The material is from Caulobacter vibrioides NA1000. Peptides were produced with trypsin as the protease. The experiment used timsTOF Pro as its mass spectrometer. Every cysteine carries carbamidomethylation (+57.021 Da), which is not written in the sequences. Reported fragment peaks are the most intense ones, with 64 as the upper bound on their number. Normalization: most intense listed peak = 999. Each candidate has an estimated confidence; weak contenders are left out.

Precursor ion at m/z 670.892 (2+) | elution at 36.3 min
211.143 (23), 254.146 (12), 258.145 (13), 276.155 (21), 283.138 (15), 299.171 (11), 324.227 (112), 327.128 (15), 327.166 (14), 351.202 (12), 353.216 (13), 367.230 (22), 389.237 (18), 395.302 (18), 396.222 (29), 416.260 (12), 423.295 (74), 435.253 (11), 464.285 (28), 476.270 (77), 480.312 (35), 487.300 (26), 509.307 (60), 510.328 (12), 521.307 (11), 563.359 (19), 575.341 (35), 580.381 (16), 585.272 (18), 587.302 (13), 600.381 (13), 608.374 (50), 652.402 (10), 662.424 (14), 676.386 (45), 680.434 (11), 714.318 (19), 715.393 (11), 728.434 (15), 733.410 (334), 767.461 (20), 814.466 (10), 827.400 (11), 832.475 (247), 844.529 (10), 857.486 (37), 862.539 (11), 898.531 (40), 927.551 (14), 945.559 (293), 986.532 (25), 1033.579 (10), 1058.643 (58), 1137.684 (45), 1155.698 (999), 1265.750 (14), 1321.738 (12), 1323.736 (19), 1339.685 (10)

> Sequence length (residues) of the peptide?
The peptide is 13 residues long.

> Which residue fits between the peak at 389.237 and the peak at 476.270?
With a residue mass of 87.032, serine (S) matches the gap of 87.033.

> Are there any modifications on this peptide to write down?
No, none.

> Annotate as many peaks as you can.
1155.698: y11; 733.410: y7; 945.559: y9; 832.475: y8; 324.227: internal PIL; 476.270: y4; 423.295: internal PILV; 509.307: b5; 1058.643: y10; 608.374: b6; 1137.684: y11-H2O; 676.386: y6; 575.341: y5; 396.222: b4; 211.143: internal PI; 276.155: y2; 389.237: y3; 580.381: a6; 283.138: b3; 927.551: y9-H2O; 1265.750: y12-H2O; 258.145: y2-H2O; 715.393: y7-H2O; 521.307: y10-NH3^2; 814.466: y8-H2O

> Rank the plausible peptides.
GQPILVGTVSIEK
How sure: confident
Likely co-fragmented peptide: AAQGASHVIVVKPGESLVLLESHEGR [z=4] - 585.272: y5; 714.318: y6; 827.400: y7; 1033.579: b11